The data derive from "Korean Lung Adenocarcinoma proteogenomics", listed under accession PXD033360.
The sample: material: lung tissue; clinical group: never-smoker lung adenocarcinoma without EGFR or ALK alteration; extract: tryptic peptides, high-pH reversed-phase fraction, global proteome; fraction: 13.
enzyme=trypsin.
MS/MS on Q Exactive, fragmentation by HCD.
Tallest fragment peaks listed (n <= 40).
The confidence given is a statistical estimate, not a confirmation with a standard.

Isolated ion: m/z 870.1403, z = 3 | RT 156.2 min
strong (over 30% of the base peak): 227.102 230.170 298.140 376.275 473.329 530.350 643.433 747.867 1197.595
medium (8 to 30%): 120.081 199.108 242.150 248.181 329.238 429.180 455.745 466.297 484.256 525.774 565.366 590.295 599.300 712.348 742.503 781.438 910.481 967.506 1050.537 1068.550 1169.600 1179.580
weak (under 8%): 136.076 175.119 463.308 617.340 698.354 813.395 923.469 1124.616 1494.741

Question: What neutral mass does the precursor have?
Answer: The calculation (m/z − 1.00728) × 3 returns 2607.399 Da.

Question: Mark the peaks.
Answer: y1+ +K[+229.1629] = 376.28; y2+ +P = 473.33; y3+ +G = 530.35; y4+ +L = 643.43; y5+ +V = 742.50; b1+ +[+229.1629]-V = 329.24; b2+ +H = 466.30; b3+ +V = 565.37; b5+ +SE = 781.44; b6+ +E = 910.48; b6++ = 455.75; b7+ +G = 967.51; b7++ = 484.26; b8+ +T = 1068.55; b9+ +E = 1197.60; b9++ = 599.30; b11++ +PE = 712.35; b12++ +A = 747.87; b8-H2O+ = 1050.54; b8-H2O++ = 525.77; b9-H2O+ = 1179.58; b9-H2O++ = 590.30; a9+ = 1169.60; int(EP-CO) = 199.11; int(EP) = 227.10; int(LQ) = 242.15; int(PEA) = 298.14; int(PEAM) = 429.18; intact tag = 230.17

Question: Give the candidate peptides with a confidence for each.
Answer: [+229.1629]-VHVSEEGTEPEAMLQVLGPK[+229.1629] - 99%

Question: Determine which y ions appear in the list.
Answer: y1, y2, y3, y4 and y5.

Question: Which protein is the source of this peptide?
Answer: Gelsolin (GSN, P06396), residues 258 to 277.